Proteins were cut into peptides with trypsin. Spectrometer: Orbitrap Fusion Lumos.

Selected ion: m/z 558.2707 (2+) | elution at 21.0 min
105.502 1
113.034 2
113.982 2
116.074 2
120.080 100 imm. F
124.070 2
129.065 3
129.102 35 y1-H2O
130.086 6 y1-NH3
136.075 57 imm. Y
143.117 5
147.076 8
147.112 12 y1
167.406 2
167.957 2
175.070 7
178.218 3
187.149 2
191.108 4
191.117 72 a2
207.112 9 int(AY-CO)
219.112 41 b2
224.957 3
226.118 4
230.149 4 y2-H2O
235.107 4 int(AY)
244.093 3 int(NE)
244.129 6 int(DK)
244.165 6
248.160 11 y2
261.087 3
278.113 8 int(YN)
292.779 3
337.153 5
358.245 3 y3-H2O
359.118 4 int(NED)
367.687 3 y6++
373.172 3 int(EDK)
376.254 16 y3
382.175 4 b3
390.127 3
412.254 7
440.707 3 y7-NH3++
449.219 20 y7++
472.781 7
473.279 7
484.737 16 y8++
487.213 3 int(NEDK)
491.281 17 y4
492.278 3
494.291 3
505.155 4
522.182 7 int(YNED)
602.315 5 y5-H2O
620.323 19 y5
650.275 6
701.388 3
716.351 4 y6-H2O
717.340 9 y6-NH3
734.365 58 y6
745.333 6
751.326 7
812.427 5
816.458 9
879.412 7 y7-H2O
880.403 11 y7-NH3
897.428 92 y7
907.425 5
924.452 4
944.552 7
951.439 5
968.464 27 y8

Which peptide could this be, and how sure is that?
FAYNEDKTK
Certainty: 99%

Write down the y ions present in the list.
y1, y2, y3, y4, y5, y6, y7 and y8.

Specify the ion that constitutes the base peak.
The peak at m/z 120.080 comes from imm. F, that is, the immonium ion of phenylalanine.